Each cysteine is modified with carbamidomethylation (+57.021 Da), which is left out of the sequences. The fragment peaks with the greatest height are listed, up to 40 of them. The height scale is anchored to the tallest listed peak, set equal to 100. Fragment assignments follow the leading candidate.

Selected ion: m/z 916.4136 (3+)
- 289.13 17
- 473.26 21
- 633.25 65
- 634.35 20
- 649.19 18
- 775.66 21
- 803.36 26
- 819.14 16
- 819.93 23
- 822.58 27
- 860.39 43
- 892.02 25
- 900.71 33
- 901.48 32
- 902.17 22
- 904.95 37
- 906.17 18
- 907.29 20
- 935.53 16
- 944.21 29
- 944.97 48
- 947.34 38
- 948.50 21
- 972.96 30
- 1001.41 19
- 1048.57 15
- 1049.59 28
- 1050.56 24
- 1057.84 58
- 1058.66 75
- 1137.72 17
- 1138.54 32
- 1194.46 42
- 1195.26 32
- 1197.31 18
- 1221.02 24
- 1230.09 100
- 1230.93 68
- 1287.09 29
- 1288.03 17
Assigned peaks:
m/z 289.13: y(2)
m/z 473.26: y(4)
m/z 633.25: y(5)
m/z 803.36: y(7)
m/z 860.39: y(8)
m/z 947.34: y(9)
m/z 1197.31: y(11)
m/z 822.58: y(15)++
m/z 649.19: b(5)
m/z 775.66: b(13)++
m/z 819.14: b(14)++
m/z 900.71: b(15)++
m/z 944.21: b(16)++
m/z 972.96: b(17)++
m/z 1057.84: b(19)++
m/z 1194.46: b(21)++
m/z 1230.09: b(22)++
m/z 1287.09: b(23)++
m/z 892.02: b(15)-H2O++
m/z 935.53: b(16)-H2O++
m/z 1221.02: b(22)-H2O++
m/z 1001.41: y(18)++ or b(18)++
m/z 634.35: y(5) 13C
m/z 948.50: y(9) 13C
Possible sequences:
  KLEDYPQDDPDAYSYSGGLCLANR	0.99
Modified residues: only the fixed ones | Cleavages seen: 12 of 23 | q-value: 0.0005 | Order not shown by the fragments: K1-Y5, P6-D9, P10-Y13, G18-L19

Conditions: Peptides were produced with trypsin as the protease. These spectra were measured on LTQ Orbitrap. Fragment masses are of low resolution, good to about 0.5 m/z.